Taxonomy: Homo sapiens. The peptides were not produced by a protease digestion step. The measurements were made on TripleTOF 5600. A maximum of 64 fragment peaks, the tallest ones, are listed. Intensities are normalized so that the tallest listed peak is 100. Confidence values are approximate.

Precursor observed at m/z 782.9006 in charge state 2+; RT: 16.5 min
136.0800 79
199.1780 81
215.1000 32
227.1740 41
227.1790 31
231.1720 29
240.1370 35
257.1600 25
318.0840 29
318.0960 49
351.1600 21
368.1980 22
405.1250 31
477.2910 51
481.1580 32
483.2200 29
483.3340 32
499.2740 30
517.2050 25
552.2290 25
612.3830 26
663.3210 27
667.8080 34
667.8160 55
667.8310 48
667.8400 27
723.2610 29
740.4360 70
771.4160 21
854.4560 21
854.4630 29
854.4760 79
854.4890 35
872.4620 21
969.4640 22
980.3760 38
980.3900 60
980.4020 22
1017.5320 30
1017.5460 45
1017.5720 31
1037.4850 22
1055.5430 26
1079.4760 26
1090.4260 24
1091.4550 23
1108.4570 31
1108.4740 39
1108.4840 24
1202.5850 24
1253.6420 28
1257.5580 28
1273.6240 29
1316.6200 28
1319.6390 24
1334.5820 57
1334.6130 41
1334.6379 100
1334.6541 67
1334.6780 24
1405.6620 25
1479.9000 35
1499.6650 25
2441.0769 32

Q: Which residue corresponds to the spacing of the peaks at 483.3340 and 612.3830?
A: Difference 129.0490, in line with glutamate (E) (residue mass 129.0426).

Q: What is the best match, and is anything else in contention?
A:
* LLQKEQNYSDDVL | confident

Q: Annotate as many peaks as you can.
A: a2 at 199.18; b2 at 227.17; y2 at 231.17; internal-SDD at 318.10; internal-YSDD at 481.16; b4 at 483.33; b5 at 612.38; b11++ at 667.82; b6 at 740.44; b7 at 854.48; b8 at 1017.53; b10-NH3 at 1202.59; b11-H2O at 1316.62; b11 at 1334.61

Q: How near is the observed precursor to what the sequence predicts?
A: The m/z should be 782.8963 in theory, so the error is +5.5 ppm.

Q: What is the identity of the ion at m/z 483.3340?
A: The signal at m/z 483.3340 corresponds to b4, namely the first 4 residues (LLQK), charge 1+.

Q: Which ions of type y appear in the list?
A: y2.